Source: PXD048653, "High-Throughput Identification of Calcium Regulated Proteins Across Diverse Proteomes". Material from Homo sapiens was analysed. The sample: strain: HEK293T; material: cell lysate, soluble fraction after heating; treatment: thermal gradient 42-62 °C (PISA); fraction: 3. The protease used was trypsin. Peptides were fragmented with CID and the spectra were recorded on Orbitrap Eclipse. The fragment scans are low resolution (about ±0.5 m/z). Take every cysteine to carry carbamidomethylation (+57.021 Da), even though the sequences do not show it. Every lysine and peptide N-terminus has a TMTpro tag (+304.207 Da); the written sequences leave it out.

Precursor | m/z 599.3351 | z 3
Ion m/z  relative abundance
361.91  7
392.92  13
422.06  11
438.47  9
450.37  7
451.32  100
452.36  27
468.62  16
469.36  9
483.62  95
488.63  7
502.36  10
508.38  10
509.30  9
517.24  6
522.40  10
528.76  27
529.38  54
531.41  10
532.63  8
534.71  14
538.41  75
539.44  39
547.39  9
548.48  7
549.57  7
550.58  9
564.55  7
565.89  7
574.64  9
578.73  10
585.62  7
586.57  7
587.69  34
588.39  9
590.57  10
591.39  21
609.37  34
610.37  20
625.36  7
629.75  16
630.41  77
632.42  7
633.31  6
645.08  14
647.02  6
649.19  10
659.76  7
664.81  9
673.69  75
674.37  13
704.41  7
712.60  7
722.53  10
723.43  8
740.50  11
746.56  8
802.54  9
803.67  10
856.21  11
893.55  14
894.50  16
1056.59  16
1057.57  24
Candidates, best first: {"ILTTCYMASK": "99%"}
Modifications: only the fixed ones | Molecular formula: C67[13C]14H136N14[15N]4O22S2 | Theoretical neutral mass: 1794.9869 Da | Error: -1.9 ppm | Matched intensity: 34% | Cleavages seen: 7 of 9 | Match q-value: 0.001 | Protein: Glutamine-dependent NAD(+) synthetase (NADSYN1, Q6IA69) | Organism: Homo sapiens
Explained peaks: [(451.32, "y(1)"), (538.41, "y(2)"), (609.37, "y(3)"), (740.50, "y(4)"), (531.41, "b(2)"), (632.42, "b(3)"), (893.55, "b(5)"), (1056.59, "b(6)"), (528.76, "b(6)++"), (673.69, "b(9)++"), (591.39, "y(3)-H2O"), (438.47, "b(5)-H2O++")]